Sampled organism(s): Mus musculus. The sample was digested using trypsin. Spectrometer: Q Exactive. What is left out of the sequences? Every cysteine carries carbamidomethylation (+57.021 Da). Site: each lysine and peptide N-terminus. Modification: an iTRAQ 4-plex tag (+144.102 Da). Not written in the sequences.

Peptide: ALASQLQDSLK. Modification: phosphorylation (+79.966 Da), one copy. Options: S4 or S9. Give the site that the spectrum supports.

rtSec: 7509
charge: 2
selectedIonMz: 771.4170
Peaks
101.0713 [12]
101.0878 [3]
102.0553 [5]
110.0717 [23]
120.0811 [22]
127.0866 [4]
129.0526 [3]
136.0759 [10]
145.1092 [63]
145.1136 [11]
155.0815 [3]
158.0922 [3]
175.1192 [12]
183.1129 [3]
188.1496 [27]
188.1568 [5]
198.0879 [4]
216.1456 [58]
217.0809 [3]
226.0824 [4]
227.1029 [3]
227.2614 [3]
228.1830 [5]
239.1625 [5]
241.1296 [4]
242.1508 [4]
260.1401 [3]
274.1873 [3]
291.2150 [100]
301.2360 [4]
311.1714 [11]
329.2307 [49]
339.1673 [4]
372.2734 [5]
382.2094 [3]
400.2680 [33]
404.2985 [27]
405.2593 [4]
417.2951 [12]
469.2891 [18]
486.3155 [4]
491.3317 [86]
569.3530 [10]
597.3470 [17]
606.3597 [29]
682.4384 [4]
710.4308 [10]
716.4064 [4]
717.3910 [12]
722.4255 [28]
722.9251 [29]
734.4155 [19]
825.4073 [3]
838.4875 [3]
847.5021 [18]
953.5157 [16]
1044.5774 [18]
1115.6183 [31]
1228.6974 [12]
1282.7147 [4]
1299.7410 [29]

y3 at 491.3317, y4 at 606.3597 and y5 at 734.4155 will fit S4 but will not fit S9. The site is S4, that is, ALAS(ph)QLQDSLK.

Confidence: 99%
Annotated peaks: 291.2150: y1 | 404.2985: y2 | 491.3317: y3 | 606.3597: y4 | 734.4155: y5 | 847.5021: y6 | 216.1456: b1 | 329.2307: b2 | 400.2680: b3 | 274.1873: y1-NH3 | 716.4064: y5-H2O | 717.3910: y5-NH3 | 1044.5774: y8-H3PO4 | 1115.6183: y9-H3PO4 | 1228.6974: y10-H3PO4 | 469.2891: b4-H3PO4 | 597.3470: b5-H3PO4 | 710.4308: b6-H3PO4 | 838.4875: b7-H3PO4 | 953.5157: b8-H3PO4 | 188.1496: a1 | 301.2360: a2 | 372.2734: a3 | 722.4255: p-H3PO4++ | 242.1508: internal-QL | 101.0713: immonium Q | 145.1092: intact tag | 722.9251: p-H3PO4++ isotope